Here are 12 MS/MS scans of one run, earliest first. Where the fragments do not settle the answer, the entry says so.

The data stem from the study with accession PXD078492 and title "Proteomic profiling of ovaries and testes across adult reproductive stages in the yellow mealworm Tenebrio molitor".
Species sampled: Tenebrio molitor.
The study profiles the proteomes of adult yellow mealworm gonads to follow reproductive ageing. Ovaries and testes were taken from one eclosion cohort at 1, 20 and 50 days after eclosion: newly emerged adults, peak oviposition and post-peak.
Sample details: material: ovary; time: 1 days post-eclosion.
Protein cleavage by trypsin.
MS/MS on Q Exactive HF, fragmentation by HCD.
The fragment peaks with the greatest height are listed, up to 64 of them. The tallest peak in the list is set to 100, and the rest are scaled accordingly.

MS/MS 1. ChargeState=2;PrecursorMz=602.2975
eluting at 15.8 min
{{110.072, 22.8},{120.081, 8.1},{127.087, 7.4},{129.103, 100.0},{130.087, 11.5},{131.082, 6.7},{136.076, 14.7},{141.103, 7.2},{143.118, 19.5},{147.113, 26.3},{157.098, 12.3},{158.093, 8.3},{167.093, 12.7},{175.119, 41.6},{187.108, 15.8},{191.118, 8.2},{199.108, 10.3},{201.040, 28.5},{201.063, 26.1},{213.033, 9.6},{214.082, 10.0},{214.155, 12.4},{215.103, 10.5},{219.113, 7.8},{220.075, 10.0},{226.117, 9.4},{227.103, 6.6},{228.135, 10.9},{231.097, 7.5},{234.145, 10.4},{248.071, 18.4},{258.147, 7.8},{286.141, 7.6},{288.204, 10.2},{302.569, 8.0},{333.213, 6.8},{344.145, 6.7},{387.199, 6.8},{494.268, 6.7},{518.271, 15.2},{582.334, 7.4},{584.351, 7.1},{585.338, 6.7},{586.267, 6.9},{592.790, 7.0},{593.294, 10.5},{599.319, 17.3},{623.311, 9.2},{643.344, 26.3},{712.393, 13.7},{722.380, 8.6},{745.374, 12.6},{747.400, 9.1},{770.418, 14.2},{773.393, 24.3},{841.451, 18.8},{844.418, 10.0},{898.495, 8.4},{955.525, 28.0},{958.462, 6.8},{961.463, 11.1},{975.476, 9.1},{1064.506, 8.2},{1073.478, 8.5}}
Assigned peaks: 147.113: y1, 234.145: y2, 333.213: y3, 599.319: y5, 712.393: y6, 898.495: y8, 955.525: y9, 248.071: b2, 129.103: y1-H2O, 130.087: y1-NH3, 586.267: b6-H2O, 220.075: a2, 592.790: parent-H2O^2, 110.072: immonium H, 593.294: parent-H2O^2 M+1
Matches: {"SC(cam)GSVIHEVSK at M+1": 0.99}
Modifications: carbamidomethylation on C2; Elemental formula: C49H83N15O18S; Share of listed intensity explained: 34%; Organism: Tenebrio molitor; Order not fixed by the main ion series: S1-C2, S4-V5, H7-E8

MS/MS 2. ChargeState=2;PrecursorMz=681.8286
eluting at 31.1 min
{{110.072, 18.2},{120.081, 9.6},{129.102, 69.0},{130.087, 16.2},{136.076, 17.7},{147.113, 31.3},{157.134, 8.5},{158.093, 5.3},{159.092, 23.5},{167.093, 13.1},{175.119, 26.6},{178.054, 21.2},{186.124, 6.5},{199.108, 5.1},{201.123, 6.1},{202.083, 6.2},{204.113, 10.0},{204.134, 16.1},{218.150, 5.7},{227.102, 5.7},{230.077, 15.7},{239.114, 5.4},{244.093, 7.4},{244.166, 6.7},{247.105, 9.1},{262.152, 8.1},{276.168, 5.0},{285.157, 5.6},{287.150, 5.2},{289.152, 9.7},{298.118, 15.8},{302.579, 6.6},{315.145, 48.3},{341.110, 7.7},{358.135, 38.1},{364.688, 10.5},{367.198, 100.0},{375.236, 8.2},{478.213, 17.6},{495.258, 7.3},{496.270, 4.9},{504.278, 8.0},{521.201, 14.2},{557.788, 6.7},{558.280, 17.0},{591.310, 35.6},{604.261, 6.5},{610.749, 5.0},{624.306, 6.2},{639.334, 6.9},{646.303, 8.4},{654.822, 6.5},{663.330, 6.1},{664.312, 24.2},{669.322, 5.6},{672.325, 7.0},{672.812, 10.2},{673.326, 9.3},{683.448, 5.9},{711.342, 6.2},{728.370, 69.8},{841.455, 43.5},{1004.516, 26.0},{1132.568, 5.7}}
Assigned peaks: 175.119: y1, 262.152: y2, 375.236: y3, 504.278: y4, 591.310: y5, 728.370: y6, 364.688: y6^2, 841.455: y7, 1004.516: y8, 1132.568: y9, 624.306: y10^2, 230.077: b2, 358.135: b3, 521.201: b4, 158.093: y1-NH3, 711.342: y6-NH3, 557.788: y9-H2O^2, 558.280: y9-NH3^2, 341.110: b3-NH3, 202.083: a2, 672.325: parent-H2O^2, 672.812: parent-NH3^2, 201.123: IS internal, 244.093: DQ internal, 110.072: immonium H, 136.076: immonium Y
Matches: {"NDQYLHSEISR at M+1": 0.99}
Modifications: none; Elemental formula: C57H88N18O21; Share of listed intensity explained: 43%; Organism: Tenebrio molitor; Order not fixed by the main ion series: none

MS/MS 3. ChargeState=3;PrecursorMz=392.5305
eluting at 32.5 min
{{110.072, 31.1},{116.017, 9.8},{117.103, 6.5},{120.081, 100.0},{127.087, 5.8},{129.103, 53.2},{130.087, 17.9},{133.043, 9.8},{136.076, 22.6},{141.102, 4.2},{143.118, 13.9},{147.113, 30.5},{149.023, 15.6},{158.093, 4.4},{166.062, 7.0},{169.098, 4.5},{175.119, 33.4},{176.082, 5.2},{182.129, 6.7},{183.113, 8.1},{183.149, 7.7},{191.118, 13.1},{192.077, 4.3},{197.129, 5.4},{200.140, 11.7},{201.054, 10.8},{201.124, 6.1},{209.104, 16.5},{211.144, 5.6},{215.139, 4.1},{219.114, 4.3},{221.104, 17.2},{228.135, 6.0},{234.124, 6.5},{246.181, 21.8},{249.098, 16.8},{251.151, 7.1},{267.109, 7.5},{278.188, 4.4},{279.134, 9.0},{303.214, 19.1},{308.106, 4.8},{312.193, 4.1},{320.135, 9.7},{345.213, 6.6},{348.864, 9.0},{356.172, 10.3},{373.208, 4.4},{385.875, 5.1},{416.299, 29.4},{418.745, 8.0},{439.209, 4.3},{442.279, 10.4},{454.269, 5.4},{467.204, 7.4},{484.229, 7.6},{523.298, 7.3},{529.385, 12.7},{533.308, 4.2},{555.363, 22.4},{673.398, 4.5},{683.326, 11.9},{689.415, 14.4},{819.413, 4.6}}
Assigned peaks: 147.113: y1, 246.181: y2, 819.413: y7, 219.114: b2, 356.172: b3, 129.103: y1-H2O, 130.087: y1-NH3, 191.118: a2, 110.072: immonium H, 120.081: immonium F
Matches: {"FAHLTDEDVK at M+1": 0.50, "another sequence or form": 0.50}

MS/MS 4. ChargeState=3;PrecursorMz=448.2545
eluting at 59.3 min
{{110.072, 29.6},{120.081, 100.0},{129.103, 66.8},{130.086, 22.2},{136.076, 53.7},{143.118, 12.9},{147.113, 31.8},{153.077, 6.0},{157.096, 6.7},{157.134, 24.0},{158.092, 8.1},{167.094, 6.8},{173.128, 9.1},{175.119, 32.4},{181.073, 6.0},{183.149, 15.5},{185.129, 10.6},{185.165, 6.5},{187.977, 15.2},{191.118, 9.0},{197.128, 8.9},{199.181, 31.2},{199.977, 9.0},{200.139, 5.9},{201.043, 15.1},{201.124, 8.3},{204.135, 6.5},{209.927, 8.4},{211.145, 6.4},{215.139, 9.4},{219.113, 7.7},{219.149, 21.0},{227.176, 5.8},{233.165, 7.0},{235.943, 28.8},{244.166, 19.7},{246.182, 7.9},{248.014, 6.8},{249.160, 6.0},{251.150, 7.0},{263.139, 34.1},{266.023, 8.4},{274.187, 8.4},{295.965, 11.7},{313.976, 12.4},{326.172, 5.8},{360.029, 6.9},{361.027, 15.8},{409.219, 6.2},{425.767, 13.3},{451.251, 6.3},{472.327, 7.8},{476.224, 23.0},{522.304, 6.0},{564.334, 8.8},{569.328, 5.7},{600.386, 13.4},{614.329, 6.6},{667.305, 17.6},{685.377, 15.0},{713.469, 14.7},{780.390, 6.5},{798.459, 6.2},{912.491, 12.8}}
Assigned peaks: 147.113: y1, 246.182: y2, 912.491: y8, 185.129: b2, 129.103: y1-H2O, 130.086: y1-NH3, 215.139: y4-NH3^2, 614.329: b6-H2O, 157.134: a2, 110.072: immonium H, 120.081: immonium F
Matches: {"LAFVNSAH(cam)SLVK": 0.35, "another sequence or form": 0.65}

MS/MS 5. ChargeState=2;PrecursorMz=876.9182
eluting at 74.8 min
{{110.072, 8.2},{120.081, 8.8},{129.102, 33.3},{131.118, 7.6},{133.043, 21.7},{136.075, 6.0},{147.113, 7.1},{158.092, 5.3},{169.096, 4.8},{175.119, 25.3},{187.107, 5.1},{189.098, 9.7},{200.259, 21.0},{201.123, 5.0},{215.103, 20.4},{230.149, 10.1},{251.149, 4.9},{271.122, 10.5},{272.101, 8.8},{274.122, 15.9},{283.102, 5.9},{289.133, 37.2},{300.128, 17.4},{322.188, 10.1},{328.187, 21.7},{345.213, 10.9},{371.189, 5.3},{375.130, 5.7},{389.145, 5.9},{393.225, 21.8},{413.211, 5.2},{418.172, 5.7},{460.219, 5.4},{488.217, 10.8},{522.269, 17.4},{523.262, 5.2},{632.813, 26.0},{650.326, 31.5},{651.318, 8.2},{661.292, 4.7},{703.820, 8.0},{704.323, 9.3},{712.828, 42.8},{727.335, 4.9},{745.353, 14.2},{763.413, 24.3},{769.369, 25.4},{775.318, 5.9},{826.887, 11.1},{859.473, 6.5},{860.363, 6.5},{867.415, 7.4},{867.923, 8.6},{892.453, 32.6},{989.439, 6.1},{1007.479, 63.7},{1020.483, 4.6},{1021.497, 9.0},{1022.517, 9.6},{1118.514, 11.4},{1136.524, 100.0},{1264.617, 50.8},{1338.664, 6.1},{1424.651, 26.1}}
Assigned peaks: 175.119: y1, 322.188: y2, 393.225: y3, 522.269: y4, 650.326: y5, 763.413: y6, 892.453: y7, 1007.479: y8, 1136.524: y9, 1264.617: y10, 632.813: y10^2, 1424.651: y11, 712.828: y11^2, 769.369: y12^2, 826.887: y13^2, 215.103: b2, 328.187: b3, 488.217: b4, 745.353: b6, 158.092: y1-NH3, 1118.514: y9-H2O, 703.820: y11-H2O^2, 187.107: a2, 460.219: a4, 867.415: parent-H2O^2, 274.122: IC(cam) internal, 289.133: C(cam)K internal, 418.172: C(cam)KE internal, 120.081: immonium F, 133.043: immonium C(cam), 704.323: y11-H2O^2 M+1, 867.923: parent-H2O^2 M+1
Matches: {"VDIC(cam)KEDEIQEAFR at M+1": 0.99}
Modifications: carbamidomethylation on C4; Elemental formula: C74H118N20O27S; Share of listed intensity explained: 73%; Organism: Tenebrio molitor; Order not fixed by the main ion series: none

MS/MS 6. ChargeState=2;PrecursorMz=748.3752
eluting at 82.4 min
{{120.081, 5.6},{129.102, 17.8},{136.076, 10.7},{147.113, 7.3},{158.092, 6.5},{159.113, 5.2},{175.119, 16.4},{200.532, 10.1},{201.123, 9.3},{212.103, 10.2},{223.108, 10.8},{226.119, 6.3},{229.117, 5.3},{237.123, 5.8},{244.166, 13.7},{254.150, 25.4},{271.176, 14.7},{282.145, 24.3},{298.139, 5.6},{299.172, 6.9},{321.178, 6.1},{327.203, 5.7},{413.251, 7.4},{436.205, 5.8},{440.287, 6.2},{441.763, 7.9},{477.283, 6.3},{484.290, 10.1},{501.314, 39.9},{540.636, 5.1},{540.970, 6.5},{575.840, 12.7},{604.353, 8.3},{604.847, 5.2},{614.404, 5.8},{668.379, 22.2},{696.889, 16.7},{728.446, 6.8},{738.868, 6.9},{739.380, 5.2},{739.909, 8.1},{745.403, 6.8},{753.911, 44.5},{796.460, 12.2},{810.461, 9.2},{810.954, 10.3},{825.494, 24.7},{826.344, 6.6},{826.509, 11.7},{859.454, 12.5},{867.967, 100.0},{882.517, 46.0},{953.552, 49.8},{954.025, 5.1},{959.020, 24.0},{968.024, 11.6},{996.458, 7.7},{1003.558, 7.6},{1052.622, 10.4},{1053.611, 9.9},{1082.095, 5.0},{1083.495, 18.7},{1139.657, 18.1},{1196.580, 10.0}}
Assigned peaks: 147.113: y1, 244.166: y2, 440.287: y4, 826.344: b6, 129.102: y1-H2O, 223.108: a2, 738.868: parent-H2O^2, 120.081: immonium F, 136.076: immonium Y
Matches: {"SYQFWNTQPVPK at M+1": 0.45, "another sequence or form": 0.55}

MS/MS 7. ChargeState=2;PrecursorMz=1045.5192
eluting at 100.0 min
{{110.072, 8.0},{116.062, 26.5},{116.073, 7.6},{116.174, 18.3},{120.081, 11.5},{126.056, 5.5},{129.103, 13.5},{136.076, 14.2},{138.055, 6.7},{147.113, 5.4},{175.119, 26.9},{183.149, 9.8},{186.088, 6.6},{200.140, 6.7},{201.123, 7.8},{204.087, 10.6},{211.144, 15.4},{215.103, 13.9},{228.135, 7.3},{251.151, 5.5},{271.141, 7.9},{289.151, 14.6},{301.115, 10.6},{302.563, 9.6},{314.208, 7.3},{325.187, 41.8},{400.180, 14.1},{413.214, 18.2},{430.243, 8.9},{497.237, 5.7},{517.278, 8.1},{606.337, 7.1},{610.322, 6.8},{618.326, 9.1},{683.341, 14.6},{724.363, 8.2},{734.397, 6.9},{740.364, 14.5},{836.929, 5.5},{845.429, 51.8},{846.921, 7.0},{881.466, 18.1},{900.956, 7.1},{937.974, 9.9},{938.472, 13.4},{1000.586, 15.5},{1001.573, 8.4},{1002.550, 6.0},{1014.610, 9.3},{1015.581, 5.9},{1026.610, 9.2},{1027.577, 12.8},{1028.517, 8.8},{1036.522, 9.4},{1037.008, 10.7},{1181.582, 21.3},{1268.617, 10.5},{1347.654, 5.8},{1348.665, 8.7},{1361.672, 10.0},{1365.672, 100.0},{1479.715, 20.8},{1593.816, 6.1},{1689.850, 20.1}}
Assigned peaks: 175.119: y1, 606.337: y5, 734.397: y6, 881.466: y7, 1181.582: y9, 1268.617: y10, 1365.672: y11, 683.341: y11^2, 1479.715: y12, 740.364: y12^2, 1689.850: y14, 845.429: y14^2, 937.974: y16^2, 215.103: b2, 400.180: b4, 497.237: b5, 610.322: b6, 724.363: b7, 1347.654: y11-H2O, 900.956: y15-NH3^2, 183.149: PL-CO internal, 186.088: GQ internal, 200.140: LN-CO internal, 211.144: PL internal, 228.135: LN internal, 301.115: DGQ internal, 325.187: PLN internal, 413.214: QNGL internal, 110.072: immonium H, 120.081: immonium F, 136.076: immonium Y, 938.472: y16^2 M+1, 1348.665: y11-H2O M+1
Matches: {"VDGQPLNPSHYFQNGLFR at M+1": 0.99}
Modifications: none; Elemental formula: C95H137N27O27; Share of listed intensity explained: 65%; Organism: Tenebrio molitor; Order not fixed by the main ion series: V1-D2, G3-Q4, H10-Y11, N14-F17

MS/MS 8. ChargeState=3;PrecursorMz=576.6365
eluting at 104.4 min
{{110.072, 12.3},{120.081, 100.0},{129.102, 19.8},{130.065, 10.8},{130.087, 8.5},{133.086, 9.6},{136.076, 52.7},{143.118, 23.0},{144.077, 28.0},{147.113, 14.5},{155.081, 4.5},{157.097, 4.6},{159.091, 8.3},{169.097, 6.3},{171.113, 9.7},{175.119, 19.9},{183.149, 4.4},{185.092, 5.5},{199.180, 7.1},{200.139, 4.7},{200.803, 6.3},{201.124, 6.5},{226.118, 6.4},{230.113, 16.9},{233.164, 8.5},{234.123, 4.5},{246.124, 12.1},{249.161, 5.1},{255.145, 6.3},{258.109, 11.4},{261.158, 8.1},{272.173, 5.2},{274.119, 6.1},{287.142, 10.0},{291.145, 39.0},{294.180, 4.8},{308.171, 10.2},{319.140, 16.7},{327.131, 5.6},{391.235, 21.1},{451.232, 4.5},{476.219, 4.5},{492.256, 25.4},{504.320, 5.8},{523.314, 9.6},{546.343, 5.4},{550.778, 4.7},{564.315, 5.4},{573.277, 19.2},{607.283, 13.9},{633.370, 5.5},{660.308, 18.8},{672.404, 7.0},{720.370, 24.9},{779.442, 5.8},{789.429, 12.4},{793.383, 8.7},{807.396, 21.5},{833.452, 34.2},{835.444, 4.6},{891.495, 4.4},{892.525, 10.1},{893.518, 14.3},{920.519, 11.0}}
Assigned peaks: 175.119: y1, 476.219: y3, 573.277: y4, 287.142: y4^2, 660.308: y5, 546.343: b4, 633.370: b5, 920.519: b8, 789.429: b7-H2O, 892.525: a8, 120.081: immonium F, 136.076: immonium Y, 159.091: immonium W
Matches: {"RLYISSSLFSPWDR at M+1": 0.99}
Modifications: none; Elemental formula: C80H119N21O22; Share of listed intensity explained: 33%; Organism: Tenebrio molitor; Order not fixed by the main ion series: R1-I4, S6-L8, W12-D13

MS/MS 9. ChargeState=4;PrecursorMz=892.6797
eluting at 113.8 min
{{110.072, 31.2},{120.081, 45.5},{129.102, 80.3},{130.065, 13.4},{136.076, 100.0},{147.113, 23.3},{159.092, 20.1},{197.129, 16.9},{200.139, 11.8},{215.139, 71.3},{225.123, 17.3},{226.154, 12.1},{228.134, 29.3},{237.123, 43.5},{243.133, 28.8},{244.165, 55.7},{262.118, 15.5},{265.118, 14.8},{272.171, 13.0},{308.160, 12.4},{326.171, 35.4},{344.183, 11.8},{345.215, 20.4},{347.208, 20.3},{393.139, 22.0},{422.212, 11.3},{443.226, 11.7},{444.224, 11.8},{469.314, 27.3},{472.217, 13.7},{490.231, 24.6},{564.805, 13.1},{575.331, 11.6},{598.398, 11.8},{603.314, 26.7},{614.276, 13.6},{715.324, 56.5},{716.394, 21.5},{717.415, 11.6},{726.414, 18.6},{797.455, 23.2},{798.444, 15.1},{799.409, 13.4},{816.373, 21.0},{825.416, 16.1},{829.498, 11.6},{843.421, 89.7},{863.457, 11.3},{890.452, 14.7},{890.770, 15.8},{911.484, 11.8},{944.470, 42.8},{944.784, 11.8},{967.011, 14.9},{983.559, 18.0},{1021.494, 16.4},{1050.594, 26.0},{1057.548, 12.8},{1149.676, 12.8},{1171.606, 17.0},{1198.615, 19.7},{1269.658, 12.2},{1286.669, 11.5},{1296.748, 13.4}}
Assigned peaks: 147.113: y1, 244.165: y2, 598.398: y5, 1050.594: y9, 1149.676: y10, 575.331: y10^2, 1296.748: y11, 967.011: y17^2, 944.470: y24^3, 243.133: b2, 344.183: b3, 129.102: y1-H2O, 226.154: y2-H2O, 225.123: b2-H2O, 326.171: b3-H2O, 215.139: a2, 393.139: YND internal, 110.072: immonium H, 120.081: immonium F, 136.076: immonium Y
Matches: {"ELTYNDYC(cam)IDFTVHNDGNVFVSDHILLQPK at M+1": 0.85, "another sequence or form": 0.15}
Modifications: carbamidomethylation on C8; Elemental formula: C160H236N40O51S; Share of listed intensity explained: 44%; Organism: Tenebrio molitor; Order not fixed by the main ion series: E1-L2, Y4-D6, Y7-V13, H14-V19, S22-I25, L26-Q28

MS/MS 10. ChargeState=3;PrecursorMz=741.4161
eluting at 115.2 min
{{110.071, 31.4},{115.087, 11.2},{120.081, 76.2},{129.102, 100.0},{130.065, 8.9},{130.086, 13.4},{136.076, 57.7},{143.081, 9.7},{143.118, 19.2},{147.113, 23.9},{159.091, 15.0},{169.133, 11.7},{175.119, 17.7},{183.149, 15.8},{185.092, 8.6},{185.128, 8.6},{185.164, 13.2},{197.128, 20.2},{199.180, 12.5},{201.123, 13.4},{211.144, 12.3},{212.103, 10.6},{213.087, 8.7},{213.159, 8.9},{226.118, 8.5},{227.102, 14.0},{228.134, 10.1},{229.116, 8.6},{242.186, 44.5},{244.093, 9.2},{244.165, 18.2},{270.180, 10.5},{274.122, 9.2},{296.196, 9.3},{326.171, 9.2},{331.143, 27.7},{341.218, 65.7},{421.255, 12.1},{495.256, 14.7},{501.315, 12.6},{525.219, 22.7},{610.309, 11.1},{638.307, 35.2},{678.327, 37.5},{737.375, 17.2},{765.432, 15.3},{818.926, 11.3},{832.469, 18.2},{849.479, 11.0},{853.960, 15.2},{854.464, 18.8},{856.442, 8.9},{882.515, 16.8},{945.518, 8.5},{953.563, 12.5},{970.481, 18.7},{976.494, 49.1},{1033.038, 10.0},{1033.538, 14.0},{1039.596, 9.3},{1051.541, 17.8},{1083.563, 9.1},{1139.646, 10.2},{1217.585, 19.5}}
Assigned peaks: 147.113: y1, 244.165: y2, 341.218: y3, 1039.596: y9, 242.186: b2, 856.442: b7, 970.481: b8, 1083.563: b9, 129.102: y1-H2O, 130.086: y1-NH3, 818.926: b14-H2O^2
Matches: {"KIQDELENIVTEEIIIPPK at M+1": 0.90}
Modifications: none; Elemental formula: C100H169N23O33; Share of listed intensity explained: 26%; Organism: Tenebrio molitor; Order not fixed by the main ion series: K1-I2, Q3-E7, T11-I16

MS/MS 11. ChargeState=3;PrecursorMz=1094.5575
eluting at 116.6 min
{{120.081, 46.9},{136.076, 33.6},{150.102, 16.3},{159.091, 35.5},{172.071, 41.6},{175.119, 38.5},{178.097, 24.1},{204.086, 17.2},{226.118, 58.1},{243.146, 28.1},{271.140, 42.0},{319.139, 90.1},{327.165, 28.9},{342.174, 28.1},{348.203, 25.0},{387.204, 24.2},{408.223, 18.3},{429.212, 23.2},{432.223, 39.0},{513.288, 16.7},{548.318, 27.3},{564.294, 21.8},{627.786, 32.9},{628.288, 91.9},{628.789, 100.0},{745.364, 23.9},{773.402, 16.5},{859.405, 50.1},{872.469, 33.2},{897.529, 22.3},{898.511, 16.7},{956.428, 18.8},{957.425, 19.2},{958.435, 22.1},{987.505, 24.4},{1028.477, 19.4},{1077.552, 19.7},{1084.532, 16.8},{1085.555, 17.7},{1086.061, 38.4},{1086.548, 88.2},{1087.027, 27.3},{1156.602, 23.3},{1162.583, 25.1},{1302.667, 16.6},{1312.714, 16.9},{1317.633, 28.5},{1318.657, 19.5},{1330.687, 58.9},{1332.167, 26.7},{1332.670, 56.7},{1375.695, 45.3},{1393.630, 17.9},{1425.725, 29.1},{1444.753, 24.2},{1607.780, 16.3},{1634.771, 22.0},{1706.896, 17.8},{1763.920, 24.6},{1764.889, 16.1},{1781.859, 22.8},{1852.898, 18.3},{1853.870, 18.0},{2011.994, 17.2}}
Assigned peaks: 175.119: y1, 1393.630: y12, 1634.771: y14, 1781.859: y15, 1852.898: y16, 1332.167: y24^2, 1375.695: y25^2, 172.071: b2, 319.139: b3, 432.223: b4, 513.288: b5-H2O, 120.081: immonium F, 1332.670: y24^2 M+1
Matches: {"GNFLVSPLSAETVLAFLQSGC(cam)KDETAQELR at M+1": 0.90}
Modifications: carbamidomethylation on C21; Elemental formula: C143H230N38O48S; Share of listed intensity explained: 24%; Order not fixed by the main ion series: G1-N2, P7-L14, L17-Q18, S19-L29

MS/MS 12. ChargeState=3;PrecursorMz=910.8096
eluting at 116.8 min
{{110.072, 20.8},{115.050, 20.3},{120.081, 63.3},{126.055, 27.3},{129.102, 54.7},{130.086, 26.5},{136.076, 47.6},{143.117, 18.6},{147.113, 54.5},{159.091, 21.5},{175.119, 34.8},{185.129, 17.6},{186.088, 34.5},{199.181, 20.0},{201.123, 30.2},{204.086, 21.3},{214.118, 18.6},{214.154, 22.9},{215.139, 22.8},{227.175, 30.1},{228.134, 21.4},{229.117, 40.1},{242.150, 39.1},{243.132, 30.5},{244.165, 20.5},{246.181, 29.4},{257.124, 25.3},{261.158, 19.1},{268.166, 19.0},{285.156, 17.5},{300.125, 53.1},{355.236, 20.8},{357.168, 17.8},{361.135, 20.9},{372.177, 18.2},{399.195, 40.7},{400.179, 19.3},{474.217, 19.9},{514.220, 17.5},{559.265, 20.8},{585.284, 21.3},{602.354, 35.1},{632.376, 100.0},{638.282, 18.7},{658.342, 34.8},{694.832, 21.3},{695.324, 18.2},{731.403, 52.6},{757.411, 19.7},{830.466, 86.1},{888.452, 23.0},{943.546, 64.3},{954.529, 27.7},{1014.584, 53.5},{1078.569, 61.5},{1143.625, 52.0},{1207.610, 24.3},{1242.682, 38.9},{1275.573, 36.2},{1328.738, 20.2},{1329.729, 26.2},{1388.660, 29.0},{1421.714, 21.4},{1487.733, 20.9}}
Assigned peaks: 147.113: y1, 246.181: y2, 602.354: y5, 731.403: y6, 830.466: y7, 943.546: y8, 1014.584: y9, 1143.625: y10, 1242.682: y11, 361.135: b4, 474.217: b5, 1275.573: b13, 638.282: b13^2, 1388.660: b14, 694.832: b14^2, 1487.733: b15, 129.102: y1-H2O, 130.086: y1-NH3
Matches: {"GSTDIADAVKDSDLVVEAIVENLEVK at M+1": 0.99}
Modifications: none; Elemental formula: C117H197N29O45; Share of listed intensity explained: 35%; Organism: Tenebrio molitor; Order not fixed by the main ion series: G1-D4, A6-D13, N22-E24